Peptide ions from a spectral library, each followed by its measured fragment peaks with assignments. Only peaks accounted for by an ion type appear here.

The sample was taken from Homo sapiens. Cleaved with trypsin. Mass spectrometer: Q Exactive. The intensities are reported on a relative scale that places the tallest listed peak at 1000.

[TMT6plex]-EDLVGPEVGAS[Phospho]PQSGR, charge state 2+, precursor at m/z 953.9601
112.09 [39] (Imm-R-17)
155.08 [27] (int. GP)
158.09 [40] (y_1-17)
175.12 [113] (y_1)
199.11 [53] (int. PE-28)
226.12 [61] (int. PQ)
227.10 [45] (int. PE)
230.17 [431] (tag ion)
232.14 [65] (y_2)
284.12 [40] (int. GPE)
295.14 [51] (int. PQS-18)
313.15 [19] (int. PQS)
319.17 [55] (y_3)
331.22 [108] (a_1)
359.21 [161] (b_1)
456.23 [24] (b_2-18)
474.24 [1000] (b_2)
526.27 [37] (y_5-18)
527.26 [57] (y_5-17)
544.28 [480] (y_5)
559.33 [93] (a_3)
587.32 [575] (b_3)
613.31 [38] (y_6-98)
658.40 [103] (a_4)
668.38 [21] (b_4-18)
684.34 [35] (y_7-98)
686.39 [363] (b_4)
741.36 [110] (y_8-98)
743.41 [200] (b_5)
840.43 [121] (y_9-98)
904.97 [335] (prec-98^2)
941.51 [51] (a_7)
969.51 [164] (b_7)
1040.58 [32] (a_8)
1066.52 [116] (y_11-98)
1068.57 [91] (b_8)
1123.54 [331] (y_12-98)
1125.59 [60] (b_9)
1196.64 [19] (b_10)
1222.61 [95] (y_13-98)
1265.65 [41] (b_11-98)
1335.70 [120] (y_14-98)
1450.72 [51] (y_15-98)
Certainty: 0.99

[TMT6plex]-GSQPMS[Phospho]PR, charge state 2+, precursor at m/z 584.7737
112.09 [127] (Imm-R-17)
157.11 [33] (y_1-18)
158.09 [203] (y_1-17)
175.12 [751] (y_1)
230.17 [923] (tag ion)
254.16 [53] (y_2-18)
255.14 [151] (y_2-17)
272.17 [774] (y_2)
287.19 [37] (b_1)
341.19 [37] (y_3-98)
374.22 [71] (b_2)
472.23 [29] (y_4-98)
535.78 [1000] (prec-98^2)
571.34 [45] (a_4)
581.32 [42] (b_4-18)
599.33 [391] (b_4)
702.38 [165] (a_5)
730.37 [113] (b_5)
799.39 [263] (b_6-98)
Certainty: 0.95

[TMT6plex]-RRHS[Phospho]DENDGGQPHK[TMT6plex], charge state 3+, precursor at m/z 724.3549
110.07 [279] (Imm-H)
207.12 [113] (int. PH-28)
230.17 [763] (tag ion)
235.12 [242] (int. PH)
257.17 [513] (y_2^2)
305.70 [230] (y_3^2)
331.71 [66] (b_3-17^2)
374.73 [129] (b_4-98^2)
376.28 [1000] (y_1)
386.27 [110] (b_1)
432.24 [275] (b_5-98^2)
496.77 [75] (b_6-98^2)
513.33 [402] (y_2)
525.35 [70] (b_2-17)
542.37 [81] (b_2)
610.39 [749] (y_3)
611.30 [291] (b_8-98^2)
668.32 [121] (b_10-98^2)
691.70 [204] (prec-98^3)
852.49 [239] (y_6)
Certainty: 0.99

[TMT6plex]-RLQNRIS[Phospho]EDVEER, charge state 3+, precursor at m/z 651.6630
112.09 [213] (Imm-R-17)
158.09 [238] (y_1-17)
175.12 [1000] (y_1)
230.17 [679] (tag ion)
286.15 [71] (y_2-18)
287.13 [108] (y_2-17)
304.16 [820] (y_2)
386.27 [86] (b_1)
440.77 [180] (b_5-17^2)
449.28 [131] (b_5^2)
482.33 [130] (b_2-17)
532.27 [450] (y_4)
540.34 [87] (b_7-98^2)
604.86 [81] (b_8-98^2)
610.39 [106] (b_3-17)
619.00 [188] (prec-98^3)
619.34 [407] (prec-98^3 13C)
627.41 [51] (b_3)
647.30 [122] (y_5)
662.37 [366] (b_9-98^2)
662.87 [374] (b_9-98^2 13C)
711.91 [58] (b_10-98^2)
724.43 [52] (b_4-17)
741.46 [110] (b_4)
776.34 [60] (y_6)
776.43 [61] (b_11-98^2)
845.36 [174] (y_7-98)
958.44 [114] (y_8-98)
Certainty: 0.99